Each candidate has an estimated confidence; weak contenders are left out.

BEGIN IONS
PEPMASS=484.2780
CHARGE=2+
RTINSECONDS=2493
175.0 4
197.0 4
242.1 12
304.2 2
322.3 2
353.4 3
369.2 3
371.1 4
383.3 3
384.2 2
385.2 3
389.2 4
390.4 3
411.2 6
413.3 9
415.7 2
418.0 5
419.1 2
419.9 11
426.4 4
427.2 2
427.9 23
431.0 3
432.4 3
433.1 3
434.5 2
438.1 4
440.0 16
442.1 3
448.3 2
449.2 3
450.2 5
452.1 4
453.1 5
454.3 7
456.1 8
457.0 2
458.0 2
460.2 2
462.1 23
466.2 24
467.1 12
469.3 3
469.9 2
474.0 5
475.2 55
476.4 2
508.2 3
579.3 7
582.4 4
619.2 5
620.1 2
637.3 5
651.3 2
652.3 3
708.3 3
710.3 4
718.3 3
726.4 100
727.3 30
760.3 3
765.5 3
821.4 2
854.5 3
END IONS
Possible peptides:
1. IKFETTTK: 0.99
Mods: none; Formula: C44H74N10O14; Mass error: +2.9 ppm; Source protein: Tetratricopeptide repeat protein (MXAN_2541, Q1D9B3); Residues: 594-601; Measured neutral mass: 966.541 Da
Fragment annotation: 450.2 -> y(4), 579.3 -> y(5) +E, 726.4 -> y(6) +F, 854.5 -> y(7) +K, 427.9 -> y(7)++, 242.1 -> b(2) +IK, 389.2 -> b(3) +F, 821.4 -> b(7), 708.3 -> y(6)-H2O, 371.1 -> b(3)-H2O, 475.2 -> prec-H2O++, 727.3 -> y(6) iso1

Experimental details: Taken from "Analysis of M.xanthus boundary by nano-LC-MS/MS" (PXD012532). Derived from Myxococcus xanthus DK 1622. Conditions of this sample: strain: DK1622; material: colony cells from interaction zone; medium: CTT agar (1.5%); pairing: wild type with wild type (non-boundary); genotype: wild type. Peptides were generated by digestion with trypsin. Instrument: LTQ Orbitrap Velos, CID. Expect fragment mass errors of up to 0.5 m/z.